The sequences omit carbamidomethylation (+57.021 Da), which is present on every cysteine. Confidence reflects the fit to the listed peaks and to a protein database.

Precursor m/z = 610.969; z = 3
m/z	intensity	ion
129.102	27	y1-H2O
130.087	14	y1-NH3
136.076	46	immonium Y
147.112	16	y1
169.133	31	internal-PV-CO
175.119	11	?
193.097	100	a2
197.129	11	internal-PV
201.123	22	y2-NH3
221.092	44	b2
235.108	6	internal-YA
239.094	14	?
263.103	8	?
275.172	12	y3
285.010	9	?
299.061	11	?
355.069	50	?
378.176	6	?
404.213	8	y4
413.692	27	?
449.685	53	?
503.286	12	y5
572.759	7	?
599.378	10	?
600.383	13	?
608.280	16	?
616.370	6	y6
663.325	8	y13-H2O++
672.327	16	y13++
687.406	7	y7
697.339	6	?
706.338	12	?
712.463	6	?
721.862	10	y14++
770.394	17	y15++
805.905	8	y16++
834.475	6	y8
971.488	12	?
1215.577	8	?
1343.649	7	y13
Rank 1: GYAPVTGVDVFAIVEGAK plus a calcium ion in place of two protons (+37.947 Da), site not determined - 90%
Taxon: Dreissena polymorpha
Neutral mass: 1829.885 Da

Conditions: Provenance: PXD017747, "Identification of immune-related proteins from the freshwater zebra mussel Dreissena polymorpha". Source organism: Dreissena polymorpha. The proteins were cleaved with trypsin. Mass spectrometer used: Q Exactive HF.